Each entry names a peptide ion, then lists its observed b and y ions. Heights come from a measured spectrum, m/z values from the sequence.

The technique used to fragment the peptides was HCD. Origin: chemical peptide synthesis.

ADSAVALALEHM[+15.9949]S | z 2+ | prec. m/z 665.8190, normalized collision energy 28
106.050 / 7 [y1]
187.071 / 14 [b2]
253.085 / 7 [y2]
274.103 / 24 [b3]
345.140 / 43 [b4]
390.144 / 39 [y3]
408.700 / 1 [y7^2]
444.209 / 36 [b5]
444.218 / 36 [y8^2]
493.752 / 1 [y9^2]
515.246 / 20 [b6]
519.187 / 19 [y4]
529.271 / 6 [y10^2]
628.330 / 15 [b7]
632.271 / 39 [y5]
699.367 / 9 [b8]
703.308 / 66 [y6]
812.451 / 2 [b9]
816.392 / 49 [y7]
887.429 / 100 [y8]
941.494 / 1 [b10]
986.498 / 30 [y9]
1057.535 / 5 [y10]
1078.553 / 1 [b11]
1144.567 / 4 [y11]

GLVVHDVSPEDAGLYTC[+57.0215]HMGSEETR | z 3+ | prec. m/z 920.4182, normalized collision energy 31
171.113 / 34 [b2]
175.119 / 17 [y1]
270.181 / 100 [b3]
276.167 / 59 [y2]
369.250 / 8 [b4]
405.209 / 15 [y3]
473.706 / 19 [y8^2]
506.309 / 38 [b5]
553.721 / 16 [y9^2]
574.783 / 10 [b11^2]
604.245 / 20 [y10^2]
610.301 / 6 [b12^2]
621.336 / 40 [b6]
638.812 / 12 [b13^2]
678.305 / 98 [y6]
685.777 / 22 [y11^2]
720.404 / 28 [b7]
742.319 / 7 [y12^2]
770.830 / 18 [y13^2]
806.348 / 44 [y14^2]
807.436 / 38 [b8]
809.346 / 75 [y7]
863.862 / 15 [y15^2]
946.405 / 61 [y8]
976.909 / 83 [y17^2]
1020.425 / 51 [y18^2]
1069.959 / 25 [y19^2]
1069.985 / 25 [b20^2]
1106.435 / 57 [y9]
1127.473 / 32 [y20^2]
1148.558 / 13 [b11]
1196.002 / 46 [y21^2]
1207.483 / 77 [y10]
1245.537 / 7 [y22^2]
1276.617 / 38 [b13]
1370.546 / 65 [y11]
1389.701 / 19 [b14]
1483.630 / 13 [y12]
1540.652 / 23 [y13]
1611.689 / 16 [y14]
1726.716 / 7 [y15]
1813.843 / 7 [b17]
1952.811 / 6 [y17]

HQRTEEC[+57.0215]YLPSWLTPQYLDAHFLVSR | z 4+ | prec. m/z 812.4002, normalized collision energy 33
175.119 / 9 [y1]
261.124 / 3 [b6^3]
262.151 / 14 [y2]
266.125 / 6 [b2]
326.662 / 3 [b5^2]
361.219 / 11 [y3]
379.719 / 6 [y6^2]
391.183 / 10 [b6^2]
415.238 / 4 [y7^2]
471.198 / 100 [b7^2]
474.303 / 15 [y4]
482.589 / 3 [y12^3]
529.293 / 3 [y9^2]
552.730 / 77 [b8^2]
609.272 / 41 [b9^2]
610.825 / 7 [y10^2]
621.372 / 24 [y5]
652.316 / 5 [b5]
657.798 / 4 [b10^2]
674.854 / 5 [y11^2]
677.355 / 4 [y17^3]
701.314 / 13 [b11^2]
723.380 / 70 [y12^2]
758.431 / 20 [y6]
773.904 / 23 [y13^2]
781.359 / 14 [b6]
794.354 / 3 [b12^2]
829.468 / 40 [y7]
850.896 / 4 [b13^2]
901.420 / 4 [b14^2]
923.486 / 3 [y15^2]
941.389 / 16 [b7]
944.495 / 36 [y8]
967.002 / 2 [y16^2]
1015.528 / 4 [y17^2]
1057.579 / 29 [y9]
1095.507 / 2 [b17^2]
1104.453 / 31 [b8]
1217.537 / 45 [b9]
1220.642 / 30 [y10]
1348.701 / 7 [y11]
1401.622 / 2 [b11]
1445.754 / 76 [y12]
1546.801 / 11 [y13]
1659.885 / 3 [y14]
1801.833 / 2 [b14]

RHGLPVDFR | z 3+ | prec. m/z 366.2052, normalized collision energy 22
147.587 / 3 [b2^2]
175.119 / 2 [y1]
176.098 / 9 [b3^2]
232.640 / 15 [b4^2]
281.166 / 7 [b5^2]
294.167 / 2 [b2]
317.171 / 100 [y5^2]
322.187 / 37 [y2]
330.701 / 1 [b6^2]
351.189 / 32 [b3]
373.713 / 1 [y6^2]
388.214 / 4 [b7^2]
437.214 / 26 [y3]
464.273 / 70 [b4]
536.283 / 16 [y4]
633.336 / 41 [y5]
660.394 / 1 [b6]
746.420 / 1 [y6]
803.441 / 1 [y7]

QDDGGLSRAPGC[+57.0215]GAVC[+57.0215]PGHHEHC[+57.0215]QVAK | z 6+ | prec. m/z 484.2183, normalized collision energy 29
147.113 / 11 [y1]
218.150 / 7 [y2]
244.093 / 4 [b2]
317.218 / 2 [y3]
359.120 / 2 [b3]
371.687 / 3 [y6^2]
415.194 / 3 [b8^2]
433.872 / 12 [y11^3]
436.208 / 2 [y7^2]
450.712 / 13 [b9^2]
473.163 / 23 [b5]
487.215 / 27 [y12^3]
504.738 / 6 [y8^2]
520.238 / 9 [y13^3]
527.749 / 18 [b11^2]
543.917 / 4 [y14^3]
562.924 / 12 [y15^3]
573.267 / 8 [y9^2]
601.778 / 13 [y10^2]
605.308 / 4 [y5]
616.268 / 4 [y16^3]
636.275 / 6 [b13^2]
650.304 / 100 [y11^2]
721.328 / 5 [b15^2]
730.320 / 32 [y12^2]
742.366 / 4 [y6]
779.854 / 13 [y13^2]
843.883 / 5 [y15^2]
871.409 / 3 [y7]

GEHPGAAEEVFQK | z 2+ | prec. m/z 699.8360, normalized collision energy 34
147.113 / 23 [y1]
187.071 / 3 [b2]
275.171 / 14 [y2]
324.130 / 100 [b3]
421.183 / 4 [b4]
422.240 / 27 [y3]
439.686 / 6 [b9^2]
478.204 / 4 [b5]
489.220 / 2 [b10^2]
521.308 / 15 [y4]
538.275 / 18 [y10^2]
549.242 / 7 [b6]
606.804 / 10 [y11^2]
620.279 / 8 [b7]
650.351 / 8 [y5]
749.321 / 10 [b8]
779.393 / 4 [y6]
850.430 / 6 [y7]
878.364 / 28 [b9]
921.468 / 6 [y8]
977.432 / 28 [b10]
978.489 / 18 [y9]
1075.542 / 67 [y10]
1124.501 / 11 [b11]
1252.559 / 4 [b12]

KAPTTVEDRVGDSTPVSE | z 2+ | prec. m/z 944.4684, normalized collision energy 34
148.060 / 14 [y1]
200.139 / 23 [b2]
235.092 / 66 [y2]
297.192 / 3 [b3]
334.161 / 6 [y3]
398.240 / 4 [b4]
431.214 / 100 [y4]
499.287 / 2 [b5]
532.261 / 10 [y5]
598.356 / 3 [b6]
635.325 / 6 [b12^2]
727.398 / 3 [b7]
729.365 / 10 [b14^2]
777.892 / 5 [b15^2]
827.426 / 12 [b16^2]
842.425 / 6 [b8]
844.902 / 8 [y16^2]
870.942 / 5 [b17^2]
998.527 / 6 [b9]
1046.511 / 23 [y10]
1161.538 / 22 [y11]
1269.643 / 12 [b12]
1290.581 / 22 [y12]
1356.675 / 2 [b13]
1389.649 / 13 [y13]
1457.723 / 4 [b14]
1490.697 / 8 [y14]

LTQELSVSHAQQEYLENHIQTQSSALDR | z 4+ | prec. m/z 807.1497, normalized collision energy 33
175.119 / 53 [y1]
202.119 / 5 [y3^2]
215.139 / 50 [b2]
290.146 / 6 [y2]
343.198 / 11 [b3]
403.230 / 7 [y3]
472.240 / 22 [b4]
474.267 / 5 [y4]
561.299 / 14 [y5]
628.323 / 26 [y11^2]
648.331 / 31 [y6]
685.345 / 29 [y12^2]
703.340 / 7 [b18^3]
749.866 / 21 [y13^2]
776.390 / 24 [y7]
790.047 / 14 [y20^3]
806.408 / 18 [y14^2]
807.892 / 54 [b14^2]
819.058 / 29 [y21^3]
852.081 / 13 [y22^3]
877.437 / 47 [y8]
881.092 / 50 [y23^3]
887.940 / 24 [y15^2]
918.786 / 42 [y24^3]
952.461 / 21 [y16^2]
961.800 / 42 [y25^3]
1004.487 / 18 [y26^3]
1005.496 / 100 [y9]
1016.490 / 17 [y17^2]
1038.169 / 9 [y27^3]
1054.506 / 11 [b18^2]
1080.519 / 14 [y18^2]
1116.038 / 23 [y19^2]
1118.580 / 43 [y10]
1184.568 / 10 [y20^2]
1228.083 / 20 [y21^2]
1255.639 / 10 [y11]
1369.682 / 8 [y12]